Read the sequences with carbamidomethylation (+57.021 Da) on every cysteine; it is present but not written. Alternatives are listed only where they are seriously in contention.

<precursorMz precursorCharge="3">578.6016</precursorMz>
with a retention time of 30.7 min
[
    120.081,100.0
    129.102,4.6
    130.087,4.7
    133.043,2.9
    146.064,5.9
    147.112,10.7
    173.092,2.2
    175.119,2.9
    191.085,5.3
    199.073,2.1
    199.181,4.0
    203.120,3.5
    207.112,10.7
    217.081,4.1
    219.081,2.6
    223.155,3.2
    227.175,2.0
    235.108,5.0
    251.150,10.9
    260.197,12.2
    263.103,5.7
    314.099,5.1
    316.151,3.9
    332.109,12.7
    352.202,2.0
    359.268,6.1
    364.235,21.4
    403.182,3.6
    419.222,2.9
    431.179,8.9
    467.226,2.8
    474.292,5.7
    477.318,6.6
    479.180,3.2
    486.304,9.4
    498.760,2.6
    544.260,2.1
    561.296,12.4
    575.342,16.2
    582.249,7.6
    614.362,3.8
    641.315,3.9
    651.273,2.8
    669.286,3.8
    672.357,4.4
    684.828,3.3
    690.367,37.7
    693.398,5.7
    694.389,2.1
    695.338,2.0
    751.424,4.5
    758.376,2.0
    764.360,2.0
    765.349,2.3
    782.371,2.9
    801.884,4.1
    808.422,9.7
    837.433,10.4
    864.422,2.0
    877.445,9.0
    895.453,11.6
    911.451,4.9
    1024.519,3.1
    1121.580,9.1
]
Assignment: MSFSCPLCHQPLTR
Match probability: 99%
Chemical formula: C73H116N22O21S3
Calculated monoisotopic mass: 1732.7848 Da
Intensity explained: 36%
Bond coverage: 11 of 13
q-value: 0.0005
Protein match: 23S rRNA m(1)G745 methyltransferase (rlmA, Q8XCP0)
Protein positions: 1-14
Observed mass: 1732.783 Da
Stretches of unproven order: P11-T13
Peaks accounted for:
immonium F	120.081
immonium C(cam)	133.043
y1	175.119
a2	191.085
b2	219.081
y4	486.304
y9++	561.296
y5	614.362
y10++	641.315
y11++	684.828
y6	751.424
y12++	758.376
y13++	801.884
y7	911.451
y8	1024.519
y9	1121.580
Probable second peptide in the scan: IIHLTDDSFDTDVLK [z=3] - y1 147.112, b2 227.175, y2 260.197, y3 359.268, b3 364.235, y4 474.292, b4 477.318, y5 575.342, y6 690.367, b6 693.398, b7 808.422, y7 837.433, b8 895.453

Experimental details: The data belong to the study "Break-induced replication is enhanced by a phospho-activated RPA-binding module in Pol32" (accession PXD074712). Species listed for the study: Escherichia coli and Saccharomyces cerevisiae. Sample conditions: material: recombinant Trx-Pol32 RBM (aa 248-264) fusion protein expressed in E. coli; treatment: in vitro kinase reaction with TAP-tagged Cka2. Digestion enzyme: trypsin. Spectra were recorded on Orbitrap Exploris 480 using HCD fragmentation.